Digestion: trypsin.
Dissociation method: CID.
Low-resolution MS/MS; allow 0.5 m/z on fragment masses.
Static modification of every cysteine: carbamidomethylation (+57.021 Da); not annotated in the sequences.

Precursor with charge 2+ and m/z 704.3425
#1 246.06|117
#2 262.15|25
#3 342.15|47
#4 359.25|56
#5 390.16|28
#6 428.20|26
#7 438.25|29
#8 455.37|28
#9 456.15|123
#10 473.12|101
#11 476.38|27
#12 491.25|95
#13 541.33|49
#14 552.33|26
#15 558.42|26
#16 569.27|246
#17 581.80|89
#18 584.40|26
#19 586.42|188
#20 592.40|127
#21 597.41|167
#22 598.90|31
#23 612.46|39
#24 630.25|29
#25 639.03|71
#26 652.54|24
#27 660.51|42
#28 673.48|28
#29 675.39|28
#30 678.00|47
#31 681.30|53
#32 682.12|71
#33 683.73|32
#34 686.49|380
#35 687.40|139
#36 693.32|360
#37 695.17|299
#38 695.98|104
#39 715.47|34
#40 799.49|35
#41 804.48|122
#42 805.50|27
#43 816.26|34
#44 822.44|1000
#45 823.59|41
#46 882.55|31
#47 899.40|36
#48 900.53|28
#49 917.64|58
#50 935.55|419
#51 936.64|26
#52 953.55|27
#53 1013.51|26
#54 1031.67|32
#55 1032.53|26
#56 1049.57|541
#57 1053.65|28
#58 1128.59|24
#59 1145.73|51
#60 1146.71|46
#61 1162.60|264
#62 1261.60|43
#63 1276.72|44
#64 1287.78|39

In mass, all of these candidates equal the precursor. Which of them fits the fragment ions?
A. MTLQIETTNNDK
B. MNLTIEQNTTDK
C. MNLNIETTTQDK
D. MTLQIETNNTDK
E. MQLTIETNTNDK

MNLNIETTTQDK, option C. b and y ions that find a matching peak: 6 for A, 10 for B, 21 for C, 5 for D and 6 for E.

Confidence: secure, 99%
Assigned peaks: 246.06 -> b(2); 262.15 -> y(2); 342.15 -> b(3)-NH3; 359.25 -> b(3); 390.16 -> y(3); 455.37 -> b(4)-H2O; 456.15 -> b(4)-NH3; 473.12 -> b(4); 491.25 -> y(4); 558.42 -> a(5); 569.27 -> b(5)-NH3; 581.80 -> y(10)^2; 586.42 -> b(5); 592.40 -> y(5); 639.03 -> y(11)^2; 675.39 -> y(6)-H2O; 693.32 -> y(6); 695.17 -> precursor-H2O^2; 715.47 -> b(6); 799.49 -> b(7)-NH3; 804.48 -> y(7)-H2O; 816.26 -> b(7); 822.44 -> y(7); 823.59 -> y(7) 13C; 899.40 -> b(8)-H2O; 935.55 -> y(8); 936.64 -> y(8) 13C; 1031.67 -> y(9)-H2O; 1049.57 -> y(9); 1128.59 -> b(10)-H2O; 1162.60 -> y(10); 1261.60 -> b(11); 1276.72 -> y(11)